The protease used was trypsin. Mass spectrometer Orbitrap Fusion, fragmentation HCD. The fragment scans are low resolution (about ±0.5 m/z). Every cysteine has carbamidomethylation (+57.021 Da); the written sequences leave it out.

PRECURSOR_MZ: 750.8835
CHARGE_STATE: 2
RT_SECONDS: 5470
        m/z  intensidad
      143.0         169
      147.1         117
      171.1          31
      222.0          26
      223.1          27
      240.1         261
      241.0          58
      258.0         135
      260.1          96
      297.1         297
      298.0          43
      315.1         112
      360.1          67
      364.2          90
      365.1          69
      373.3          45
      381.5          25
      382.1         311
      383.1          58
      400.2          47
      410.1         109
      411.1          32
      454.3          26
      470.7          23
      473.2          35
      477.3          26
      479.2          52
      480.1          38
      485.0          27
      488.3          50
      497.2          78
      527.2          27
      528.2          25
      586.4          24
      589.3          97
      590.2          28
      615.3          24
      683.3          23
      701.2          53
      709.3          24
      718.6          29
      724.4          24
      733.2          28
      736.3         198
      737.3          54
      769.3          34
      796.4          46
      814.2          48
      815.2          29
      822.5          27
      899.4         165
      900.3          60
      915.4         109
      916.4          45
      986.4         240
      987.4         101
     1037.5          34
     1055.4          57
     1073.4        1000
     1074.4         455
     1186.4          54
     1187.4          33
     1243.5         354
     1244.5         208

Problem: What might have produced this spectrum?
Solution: EQGISSYFTDILK
How sure: 0.99

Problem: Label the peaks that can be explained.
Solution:
147.1,y1
260.1,y2
373.3,y3
488.3,y4
589.3,y5
736.3,y6
899.4,y7
986.4,y8
1073.4,y9
1243.5,y11
258.0,b2
315.1,b3
1055.4,y9-H2O
240.1,b2-H2O
297.1,b3-H2O
410.1,b4-H2O
497.2,b5-H2O
400.2,a4
590.2,y5 13C
900.3,y7 13C
987.4,y8 13C
1074.4,y9 13C
1244.5,y11 13C